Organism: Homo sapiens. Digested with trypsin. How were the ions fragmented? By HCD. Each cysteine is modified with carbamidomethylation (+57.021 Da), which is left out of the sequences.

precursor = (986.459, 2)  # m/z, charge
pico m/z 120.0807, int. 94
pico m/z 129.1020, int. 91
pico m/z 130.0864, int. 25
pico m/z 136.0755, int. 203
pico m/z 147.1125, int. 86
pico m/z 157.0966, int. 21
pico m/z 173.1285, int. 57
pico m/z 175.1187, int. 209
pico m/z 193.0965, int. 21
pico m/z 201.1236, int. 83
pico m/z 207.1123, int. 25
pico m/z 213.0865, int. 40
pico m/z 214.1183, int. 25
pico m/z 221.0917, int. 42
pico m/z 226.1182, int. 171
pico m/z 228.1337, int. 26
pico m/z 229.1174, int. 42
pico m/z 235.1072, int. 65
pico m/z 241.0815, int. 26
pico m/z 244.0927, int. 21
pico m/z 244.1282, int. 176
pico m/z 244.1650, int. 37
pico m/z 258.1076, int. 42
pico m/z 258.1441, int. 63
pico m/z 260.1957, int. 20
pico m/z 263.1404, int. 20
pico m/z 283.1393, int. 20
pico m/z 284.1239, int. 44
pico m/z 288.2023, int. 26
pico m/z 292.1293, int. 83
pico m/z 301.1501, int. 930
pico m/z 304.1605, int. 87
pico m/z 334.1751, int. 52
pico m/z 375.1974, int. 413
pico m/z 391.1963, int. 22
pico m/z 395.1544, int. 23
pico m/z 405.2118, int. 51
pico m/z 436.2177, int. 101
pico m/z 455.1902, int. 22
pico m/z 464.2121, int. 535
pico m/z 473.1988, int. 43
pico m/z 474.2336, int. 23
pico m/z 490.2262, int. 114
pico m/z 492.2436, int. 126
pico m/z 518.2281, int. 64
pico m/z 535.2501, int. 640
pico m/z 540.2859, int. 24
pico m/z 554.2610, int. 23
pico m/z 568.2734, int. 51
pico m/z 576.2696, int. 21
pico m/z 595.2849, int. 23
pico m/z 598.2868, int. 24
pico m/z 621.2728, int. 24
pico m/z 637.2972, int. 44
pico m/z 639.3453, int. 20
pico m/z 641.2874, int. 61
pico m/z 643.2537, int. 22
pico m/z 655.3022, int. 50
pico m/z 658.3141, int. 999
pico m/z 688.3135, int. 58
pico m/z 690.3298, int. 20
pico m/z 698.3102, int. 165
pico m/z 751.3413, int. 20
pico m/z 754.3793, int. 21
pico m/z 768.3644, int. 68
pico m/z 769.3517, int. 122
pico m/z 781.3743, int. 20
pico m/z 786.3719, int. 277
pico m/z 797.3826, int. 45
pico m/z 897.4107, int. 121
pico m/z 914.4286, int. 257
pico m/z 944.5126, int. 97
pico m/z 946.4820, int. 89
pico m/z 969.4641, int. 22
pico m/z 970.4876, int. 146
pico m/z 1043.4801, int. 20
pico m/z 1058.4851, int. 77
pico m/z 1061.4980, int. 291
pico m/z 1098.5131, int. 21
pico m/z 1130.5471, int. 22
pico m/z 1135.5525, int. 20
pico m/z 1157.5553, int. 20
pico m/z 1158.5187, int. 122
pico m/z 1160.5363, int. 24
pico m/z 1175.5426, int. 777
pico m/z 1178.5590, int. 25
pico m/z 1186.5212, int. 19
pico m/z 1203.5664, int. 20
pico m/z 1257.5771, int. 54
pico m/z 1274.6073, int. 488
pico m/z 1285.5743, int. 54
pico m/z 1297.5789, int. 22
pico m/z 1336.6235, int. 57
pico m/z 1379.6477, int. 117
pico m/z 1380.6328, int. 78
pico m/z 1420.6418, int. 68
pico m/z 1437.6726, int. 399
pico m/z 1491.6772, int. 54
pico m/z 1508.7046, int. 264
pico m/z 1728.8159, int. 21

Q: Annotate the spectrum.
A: y1 at 175.1187, y2 at 304.1605, y3 at 375.1974, y4 at 490.2262, y6 at 658.3141, y7 at 786.3719, y8 at 914.4286, y9 at 1061.4980, y10 at 1175.5426, y11 at 1274.6073, y12 at 1437.6726, y13 at 1508.7046, b2 at 244.1282, b3 at 301.1501, b4 at 464.2121, b5 at 535.2501, b6 at 698.3102, b7 at 797.3826, b9 at 1058.4851, y4-17 at 473.1988, y6-17 at 641.2874, y7-18 at 768.3644, y7-17 at 769.3517, y8-17 at 897.4107, y9-18 at 1043.4801, y10-17 at 1158.5187, y11-17 at 1257.5771, y12-17 at 1420.6418, y13-17 at 1491.6772, b2-18 at 226.1182, b3-18 at 283.1393, b11-17 at 1297.5789, a4 at 436.2177, int GY-28 at 193.0965, int YA-28 at 207.1123, int VN at 214.1183, int GY at 221.0917, int YA at 235.1072, int ADA at 258.1076, int YV at 263.1404, int PAD at 284.1239, int GYA at 292.1293, int LGY at 334.1751, int LGYA at 405.2118, int GYAY at 455.1902, immonium F at 120.0807, immonium Y at 136.0755

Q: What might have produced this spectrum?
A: [+43.0058]-SLGYAYVNFQQPADAER 99%